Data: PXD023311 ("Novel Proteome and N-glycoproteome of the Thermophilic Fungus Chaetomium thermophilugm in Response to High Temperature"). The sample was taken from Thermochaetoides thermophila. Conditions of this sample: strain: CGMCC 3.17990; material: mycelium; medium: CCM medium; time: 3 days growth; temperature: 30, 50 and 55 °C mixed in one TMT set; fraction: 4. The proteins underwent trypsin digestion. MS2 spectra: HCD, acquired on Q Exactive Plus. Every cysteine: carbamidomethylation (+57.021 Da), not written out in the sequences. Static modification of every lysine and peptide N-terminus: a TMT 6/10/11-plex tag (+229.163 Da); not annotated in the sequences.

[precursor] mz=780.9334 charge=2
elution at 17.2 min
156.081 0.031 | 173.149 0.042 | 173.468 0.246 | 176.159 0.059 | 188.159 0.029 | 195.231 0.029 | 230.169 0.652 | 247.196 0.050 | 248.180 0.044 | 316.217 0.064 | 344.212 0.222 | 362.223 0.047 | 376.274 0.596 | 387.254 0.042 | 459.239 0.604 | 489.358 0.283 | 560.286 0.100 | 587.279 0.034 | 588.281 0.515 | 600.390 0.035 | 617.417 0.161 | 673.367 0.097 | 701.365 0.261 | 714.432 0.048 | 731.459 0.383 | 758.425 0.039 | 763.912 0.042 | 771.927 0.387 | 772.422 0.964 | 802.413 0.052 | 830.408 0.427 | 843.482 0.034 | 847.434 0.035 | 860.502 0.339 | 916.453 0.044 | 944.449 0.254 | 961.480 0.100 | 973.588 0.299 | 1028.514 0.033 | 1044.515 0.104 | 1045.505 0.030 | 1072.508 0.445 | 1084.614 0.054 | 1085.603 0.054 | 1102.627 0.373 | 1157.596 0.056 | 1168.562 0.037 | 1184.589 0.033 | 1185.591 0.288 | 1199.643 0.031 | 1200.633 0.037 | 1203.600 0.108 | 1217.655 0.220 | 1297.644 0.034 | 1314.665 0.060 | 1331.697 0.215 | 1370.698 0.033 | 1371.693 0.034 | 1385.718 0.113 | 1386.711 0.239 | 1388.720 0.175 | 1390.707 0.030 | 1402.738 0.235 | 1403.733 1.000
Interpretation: NDEIENQLK 99%
Modified residues: only the fixed ones | Monoisotopic mass: 1559.8561 Da | Backbone bonds with an ion: 8 of 8 | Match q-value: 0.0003
Annotated peaks: 230.169 = tag ion | 316.217 = a1 | 344.212 = b1 | 376.274 = y1 | 459.239 = b2 | 489.358 = y2 | 560.286 = a3 | 588.281 = b3 | 600.390 = y3-NH3 | 617.417 = y3 | 673.367 = a4 | 701.365 = b4 | 714.432 = y4-NH3 | 731.459 = y4 | 771.927 = prec-H2O 2+ | 772.422 = prec-NH3 2+ | 802.413 = a5 | 830.408 = b5 | 843.482 = y5-NH3 | 860.502 = y5 | 916.453 = a6 | 944.449 = b6 | 973.588 = y6 | 1044.515 = a7 | 1072.508 = b7 | 1084.614 = y7-H2O | 1085.603 = y7-NH3 | 1102.627 = y7 | 1157.596 = a8 | 1168.562 = b8-NH3 | 1185.591 = b8 | 1199.643 = y8-H2O | 1200.633 = y8-NH3 | 1217.655 = y8